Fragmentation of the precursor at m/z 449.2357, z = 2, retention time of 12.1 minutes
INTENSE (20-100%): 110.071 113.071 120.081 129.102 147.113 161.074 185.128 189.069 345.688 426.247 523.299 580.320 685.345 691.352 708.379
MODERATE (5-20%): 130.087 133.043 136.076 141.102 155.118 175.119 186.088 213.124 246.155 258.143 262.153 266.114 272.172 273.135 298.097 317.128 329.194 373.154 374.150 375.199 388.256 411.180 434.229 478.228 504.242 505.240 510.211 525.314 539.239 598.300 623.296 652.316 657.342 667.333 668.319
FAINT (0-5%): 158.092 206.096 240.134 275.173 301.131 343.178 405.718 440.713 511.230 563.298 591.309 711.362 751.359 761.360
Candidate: (+26)-SVC(cam)HLQK
Conf.: 0.35
Next best: none
Observed mass: 896.457 Da
Assignments: imm(H) 110.071; y1-18 129.102; y1-17 130.087; imm(C(cam)) 133.043; y1 147.113; a2 185.128; b2 213.124; y2-17 258.143; y2 275.173; y5^2 343.178; b3 373.154; y3 388.256; int(C(cam)HL) 411.180; b4 510.211; y4 525.314; int(C(cam)HLQ) 539.239; b5 623.296; y5-17 668.319; y5 685.345; b6 751.359

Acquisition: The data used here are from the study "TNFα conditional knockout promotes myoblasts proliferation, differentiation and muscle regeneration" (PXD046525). Sample origin: Mus musculus. Protease: trypsin. Data were collected with HCD fragmentation on Orbitrap Exploris 480.